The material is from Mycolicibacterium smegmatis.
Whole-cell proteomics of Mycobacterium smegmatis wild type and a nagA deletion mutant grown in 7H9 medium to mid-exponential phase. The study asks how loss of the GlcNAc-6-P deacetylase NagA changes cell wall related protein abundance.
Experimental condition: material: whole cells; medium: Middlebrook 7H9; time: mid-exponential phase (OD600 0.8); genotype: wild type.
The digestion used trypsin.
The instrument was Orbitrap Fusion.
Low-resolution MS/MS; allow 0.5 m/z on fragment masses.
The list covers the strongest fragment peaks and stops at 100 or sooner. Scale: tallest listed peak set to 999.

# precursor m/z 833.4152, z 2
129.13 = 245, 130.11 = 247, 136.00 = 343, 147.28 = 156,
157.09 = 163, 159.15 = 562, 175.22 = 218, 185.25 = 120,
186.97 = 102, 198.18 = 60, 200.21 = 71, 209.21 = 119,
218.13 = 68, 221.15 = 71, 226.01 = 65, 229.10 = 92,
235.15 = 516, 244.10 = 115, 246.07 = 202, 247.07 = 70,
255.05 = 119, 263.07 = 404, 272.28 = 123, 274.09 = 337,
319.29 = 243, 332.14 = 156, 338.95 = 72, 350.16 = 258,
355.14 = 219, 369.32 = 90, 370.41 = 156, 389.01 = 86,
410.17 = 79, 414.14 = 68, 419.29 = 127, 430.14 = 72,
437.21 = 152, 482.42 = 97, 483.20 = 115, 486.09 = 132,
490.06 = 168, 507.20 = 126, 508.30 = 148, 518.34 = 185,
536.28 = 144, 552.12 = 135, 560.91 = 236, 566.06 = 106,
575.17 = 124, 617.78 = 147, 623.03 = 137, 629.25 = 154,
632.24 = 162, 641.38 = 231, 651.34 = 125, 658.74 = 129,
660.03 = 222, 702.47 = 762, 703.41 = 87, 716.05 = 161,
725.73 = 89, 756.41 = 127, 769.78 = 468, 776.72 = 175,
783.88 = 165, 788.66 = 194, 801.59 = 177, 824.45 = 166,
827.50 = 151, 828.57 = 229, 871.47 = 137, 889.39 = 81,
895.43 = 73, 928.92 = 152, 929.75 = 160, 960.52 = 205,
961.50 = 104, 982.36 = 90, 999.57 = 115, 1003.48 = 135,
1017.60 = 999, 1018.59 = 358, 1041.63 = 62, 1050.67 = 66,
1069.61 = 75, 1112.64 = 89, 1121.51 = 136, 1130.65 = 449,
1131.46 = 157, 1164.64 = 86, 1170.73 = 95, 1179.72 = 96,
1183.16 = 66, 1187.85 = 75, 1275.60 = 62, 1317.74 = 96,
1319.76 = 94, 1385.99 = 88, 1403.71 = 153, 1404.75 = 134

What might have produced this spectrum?
VYSWIGGDRPSETAK (prob. 99%)

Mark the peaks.
y1-H2O (129.13) | y1-NH3 (130.11) | immonium Y (136.00) | y1 (147.28) | immonium W (159.15) | y2-H2O (200.21) | y2 (218.13) | a2 (235.15) | b2 (263.07) | y3 (319.29) | b3-H2O (332.14) | b3 (350.16) | a4 (508.30) | b4-H2O or y5-NH3 (518.34) | b4 (536.28) | y11 2+ (566.06) | y6 (632.24) | y13 2+ (702.47) | p-H2O 2+ (824.45) | y9 (960.52) | y9 iso1 (961.50) | y10-H2O (999.57) | y10 (1017.60) | y10 iso1 (1018.59) | y11-H2O (1112.64) | y11 (1130.65) | y11 iso1 (1131.46) | y13 (1403.71) | y13 iso1 (1404.75)

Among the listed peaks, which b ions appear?
b2, b3 and b4.

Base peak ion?
The ion y10 accounts for m/z 1017.60: the last 10 residues (GGDRPSETAK), charge 1+.

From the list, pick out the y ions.
y1, y2, y3, y6, y9, y10, y11 and y13.

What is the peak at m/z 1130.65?
At m/z 1130.65 the ion is y11, which denotes the last 11 residues (IGGDRPSETAK), charge 1+.